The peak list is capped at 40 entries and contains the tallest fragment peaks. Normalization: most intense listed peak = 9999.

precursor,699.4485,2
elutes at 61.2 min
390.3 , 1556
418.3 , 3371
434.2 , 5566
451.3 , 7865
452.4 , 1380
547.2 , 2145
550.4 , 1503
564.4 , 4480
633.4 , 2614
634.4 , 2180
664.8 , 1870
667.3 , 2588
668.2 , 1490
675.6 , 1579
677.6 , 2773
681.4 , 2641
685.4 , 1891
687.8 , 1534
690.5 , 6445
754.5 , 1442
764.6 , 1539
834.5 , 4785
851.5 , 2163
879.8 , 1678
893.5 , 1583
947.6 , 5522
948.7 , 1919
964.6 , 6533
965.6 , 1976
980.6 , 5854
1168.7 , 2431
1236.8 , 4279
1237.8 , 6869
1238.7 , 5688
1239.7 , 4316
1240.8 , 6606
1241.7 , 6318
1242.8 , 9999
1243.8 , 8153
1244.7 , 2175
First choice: [TMTpro]-EISSILK[TMTpro] (uncertain, 40%); or [TMTpro]-ELSSLIK[TMTpro] (uncertain, 40%); or [TMTpro]-ELSSIIK[TMTpro] (outside chance, 5%); or [TMTpro]-ELSSILK[TMTpro] (outside chance, 5%)
These differ only by I and L, which have the same mass.
Fragment matches for the first candidate:
- 451.3: y1
- 564.4: y2
- 677.6: y3
- 764.6: y4
- 851.5: y5
- 964.6: y6
- 434.2: b1
- 547.2: b2
- 634.4: b3
- 834.5: b5
- 947.6: b6
- 690.5: prec-H2O++
- 452.4: y1 M+1
- 948.7: b6 M+1
- 965.6: y6 M+1

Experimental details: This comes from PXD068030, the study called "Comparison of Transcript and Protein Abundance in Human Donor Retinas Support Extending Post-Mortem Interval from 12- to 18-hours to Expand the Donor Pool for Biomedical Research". Sampled organism(s): Homo sapiens. Sample conditions: material: retina (macular punch inferior to fovea); mixed in multiplex: post-mortem interval 12 h and 18 h, 7 donors; fraction: high pH fraction 30% acetonitrile. Cleaved with trypsin. Tandem mass spectra were obtained on Orbitrap Eclipse by means of CID fragmentation. Fragments were measured at unit resolution, so match them within 0.5 m/z.